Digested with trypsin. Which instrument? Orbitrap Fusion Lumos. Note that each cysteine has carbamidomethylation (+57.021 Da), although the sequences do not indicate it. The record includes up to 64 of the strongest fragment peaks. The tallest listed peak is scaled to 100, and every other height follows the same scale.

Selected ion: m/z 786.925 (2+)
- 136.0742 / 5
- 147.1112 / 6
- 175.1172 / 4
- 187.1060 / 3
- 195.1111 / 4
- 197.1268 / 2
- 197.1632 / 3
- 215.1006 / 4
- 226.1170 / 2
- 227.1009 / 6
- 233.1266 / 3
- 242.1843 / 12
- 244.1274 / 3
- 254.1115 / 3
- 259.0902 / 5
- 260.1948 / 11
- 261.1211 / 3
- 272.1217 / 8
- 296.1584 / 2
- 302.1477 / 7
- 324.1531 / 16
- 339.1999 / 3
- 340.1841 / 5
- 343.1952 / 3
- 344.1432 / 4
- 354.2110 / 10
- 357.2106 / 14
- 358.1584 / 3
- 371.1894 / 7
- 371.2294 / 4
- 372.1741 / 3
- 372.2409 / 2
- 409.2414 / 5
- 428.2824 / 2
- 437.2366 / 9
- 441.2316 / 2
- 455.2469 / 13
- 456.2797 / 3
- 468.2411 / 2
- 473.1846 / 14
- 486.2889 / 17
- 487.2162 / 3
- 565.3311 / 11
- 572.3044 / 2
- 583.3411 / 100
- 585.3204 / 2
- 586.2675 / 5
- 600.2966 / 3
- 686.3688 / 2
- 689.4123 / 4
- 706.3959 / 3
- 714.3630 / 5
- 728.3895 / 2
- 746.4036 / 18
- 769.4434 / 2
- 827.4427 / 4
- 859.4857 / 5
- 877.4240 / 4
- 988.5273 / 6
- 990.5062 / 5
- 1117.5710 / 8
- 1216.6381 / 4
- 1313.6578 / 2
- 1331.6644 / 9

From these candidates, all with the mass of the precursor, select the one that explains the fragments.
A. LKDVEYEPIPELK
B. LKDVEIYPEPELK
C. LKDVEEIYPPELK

Chosen: C (LKDVEEIYPPELK). Match counts for b and y ions: 13 for A, 12 for B and 18 for C.

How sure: secure, 99%
Assignments: 147.1112 is y1, 260.1948 is y2, 486.2889 is y4, 583.3411 is y5, 746.4036 is y6, 859.4857 is y7, 988.5273 is y8, 1117.5710 is y9, 1216.6381 is y10, 1331.6644 is y11, 242.1843 is b2, 357.2106 is b3, 456.2797 is b4, 585.3204 is b5, 714.3630 is b6, 827.4427 is b7, 990.5062 is b8, 1313.6578 is b11, 371.2294 is y3-H2O, 565.3311 is y5-H2O, 728.3895 is y6-H2O, 339.1999 is b3-H2O, 340.1841 is b3-NH3, 428.2824 is a4, 686.3688 is a6, 187.1060 is internal DV-CO, 195.1111 is internal PP, 215.1006 is internal DV, 227.1009 is internal PE, 233.1266 is internal YP-CO, 244.1274 is internal KD, 259.0902 is internal EE, 261.1211 is internal YP, 324.1531 is internal PPE, 343.1952 is internal KDV, 344.1432 is internal DVE, 358.1584 is internal VEE, 372.1741 is internal EEI, 437.2366 is internal PPEL, 473.1846 is internal DVEE, 487.2162 is internal YPPE, 136.0742 is imm. Y